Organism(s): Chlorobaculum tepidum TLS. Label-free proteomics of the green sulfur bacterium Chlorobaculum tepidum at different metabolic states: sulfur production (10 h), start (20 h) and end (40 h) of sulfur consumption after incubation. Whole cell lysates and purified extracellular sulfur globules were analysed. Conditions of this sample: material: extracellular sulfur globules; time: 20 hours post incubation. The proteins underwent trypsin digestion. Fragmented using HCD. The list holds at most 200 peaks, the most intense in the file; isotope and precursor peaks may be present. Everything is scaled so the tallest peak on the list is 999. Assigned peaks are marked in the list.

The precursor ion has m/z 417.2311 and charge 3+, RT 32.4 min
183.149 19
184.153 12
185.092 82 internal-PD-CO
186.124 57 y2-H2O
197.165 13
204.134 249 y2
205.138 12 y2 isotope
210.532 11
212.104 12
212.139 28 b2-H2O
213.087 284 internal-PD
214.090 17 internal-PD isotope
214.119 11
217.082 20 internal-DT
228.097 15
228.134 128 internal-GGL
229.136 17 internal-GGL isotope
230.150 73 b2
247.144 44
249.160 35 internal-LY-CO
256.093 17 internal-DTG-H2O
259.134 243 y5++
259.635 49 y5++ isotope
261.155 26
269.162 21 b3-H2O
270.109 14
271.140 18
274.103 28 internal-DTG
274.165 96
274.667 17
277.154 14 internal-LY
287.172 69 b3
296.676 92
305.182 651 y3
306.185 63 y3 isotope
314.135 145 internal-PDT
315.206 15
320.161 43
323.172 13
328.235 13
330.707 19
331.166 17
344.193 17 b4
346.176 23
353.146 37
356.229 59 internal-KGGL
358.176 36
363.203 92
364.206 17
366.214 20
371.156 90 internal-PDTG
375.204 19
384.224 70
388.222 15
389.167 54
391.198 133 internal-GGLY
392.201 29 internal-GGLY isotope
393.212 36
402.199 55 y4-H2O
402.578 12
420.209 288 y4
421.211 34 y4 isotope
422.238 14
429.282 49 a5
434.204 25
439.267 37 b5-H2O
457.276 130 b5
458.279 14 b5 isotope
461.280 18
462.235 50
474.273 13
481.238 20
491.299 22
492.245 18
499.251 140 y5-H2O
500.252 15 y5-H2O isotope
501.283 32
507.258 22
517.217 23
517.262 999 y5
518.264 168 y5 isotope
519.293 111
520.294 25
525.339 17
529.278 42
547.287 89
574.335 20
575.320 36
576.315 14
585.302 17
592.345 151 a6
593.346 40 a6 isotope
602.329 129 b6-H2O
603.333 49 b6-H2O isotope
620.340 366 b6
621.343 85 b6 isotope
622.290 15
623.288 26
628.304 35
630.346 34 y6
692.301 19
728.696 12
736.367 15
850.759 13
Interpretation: TKGGLYIPDTGK (confidence 99%)
Mass error: +0.1 ppm
Share of listed intensity explained: 76%
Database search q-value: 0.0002
Taxon: Chlorobaculum tepidum